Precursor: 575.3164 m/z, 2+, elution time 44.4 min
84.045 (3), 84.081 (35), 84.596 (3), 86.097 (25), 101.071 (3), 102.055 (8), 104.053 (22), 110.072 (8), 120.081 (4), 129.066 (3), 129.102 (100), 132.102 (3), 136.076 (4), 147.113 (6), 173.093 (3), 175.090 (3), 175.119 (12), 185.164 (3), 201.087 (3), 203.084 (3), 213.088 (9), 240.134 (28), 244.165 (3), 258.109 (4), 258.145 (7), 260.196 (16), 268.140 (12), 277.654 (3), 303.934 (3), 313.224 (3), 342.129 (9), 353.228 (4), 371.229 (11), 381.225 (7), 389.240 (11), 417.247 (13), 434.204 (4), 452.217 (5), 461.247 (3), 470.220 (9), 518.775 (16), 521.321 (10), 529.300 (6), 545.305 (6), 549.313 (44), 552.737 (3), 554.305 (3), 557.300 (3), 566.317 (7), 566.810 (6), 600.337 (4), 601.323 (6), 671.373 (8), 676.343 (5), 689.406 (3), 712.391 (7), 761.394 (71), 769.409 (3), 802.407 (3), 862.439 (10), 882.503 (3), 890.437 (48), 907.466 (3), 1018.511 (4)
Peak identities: 132.102 [y1 +I] | 260.196 [y2 +K] | 389.240 [y3 +E] | 601.323 [y5 +PD] | 769.409 [y7 +PA] | 268.140 [b2 +[-17.0265]-QR] | 381.225 [b3 +L] | 549.313 [b5 +PA] | 761.394 [b7 +PD] | 890.437 [b8 +E] | 371.229 [y3-H2O] | 461.247 [b4-NH3] | 84.045 [a1] | 353.228 [a3] | 521.321 [a5] | 862.439 [a8] | 566.317 [parent-H2O++] | 566.810 [parent-NH3++] | 213.088 [internal-PD] | 240.134 [internal-EK-H2O] | 258.145 [internal-EK] | 342.129 [internal-PDE] | 84.081 [imm. K-NH3] | 86.097 [imm. L/I] | 101.071 [imm. Q] | 102.055 [imm. E]
Best hit: [-17.0265]-QRLPAPDEKI
Confidence in the match: high
Error: -0.6 ppm; Matched intensity: 57%; Observed mass: 1148.618 Da; Order not shown by the fragments: Q1-R2, P4-A5, P6-D7

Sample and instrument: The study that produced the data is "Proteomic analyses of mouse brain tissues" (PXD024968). Species sampled: Mus musculus. Digestion: trypsin. Instrument: Q Exactive HF, HCD.